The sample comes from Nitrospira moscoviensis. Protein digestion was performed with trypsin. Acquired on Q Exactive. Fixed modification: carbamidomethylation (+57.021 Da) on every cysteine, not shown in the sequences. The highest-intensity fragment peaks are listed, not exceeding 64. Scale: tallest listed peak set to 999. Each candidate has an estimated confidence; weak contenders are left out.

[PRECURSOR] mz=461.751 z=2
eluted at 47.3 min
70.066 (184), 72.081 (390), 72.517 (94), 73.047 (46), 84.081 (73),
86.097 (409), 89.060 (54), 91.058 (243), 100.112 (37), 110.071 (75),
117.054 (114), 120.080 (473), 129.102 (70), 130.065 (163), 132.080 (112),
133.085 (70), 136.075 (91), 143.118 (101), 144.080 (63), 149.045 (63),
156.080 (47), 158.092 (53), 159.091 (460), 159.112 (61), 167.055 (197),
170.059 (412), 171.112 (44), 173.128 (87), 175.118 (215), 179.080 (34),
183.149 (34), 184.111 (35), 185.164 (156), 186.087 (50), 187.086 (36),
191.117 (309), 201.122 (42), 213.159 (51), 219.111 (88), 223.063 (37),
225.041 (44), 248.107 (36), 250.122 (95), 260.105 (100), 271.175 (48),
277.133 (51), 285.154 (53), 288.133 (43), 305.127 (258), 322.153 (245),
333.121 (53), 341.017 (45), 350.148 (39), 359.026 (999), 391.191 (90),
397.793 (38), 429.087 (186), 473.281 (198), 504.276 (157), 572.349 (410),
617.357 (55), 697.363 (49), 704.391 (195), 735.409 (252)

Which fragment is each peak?
175.118,y1
391.191,y3
504.276,y4
617.357,y5
704.391,y6
219.111,b2
158.092,y1-NH3
288.133,b3-H2O
191.117,a2
86.097,imm(L/I)
120.080,imm(F)

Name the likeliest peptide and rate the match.
AFSILSER (high); alternatively WYVGQLR at M+1 (very low)
Different peptides fit this precursor.

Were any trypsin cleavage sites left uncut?
Zero.

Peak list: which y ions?
y1, y3, y4, y5 and y6.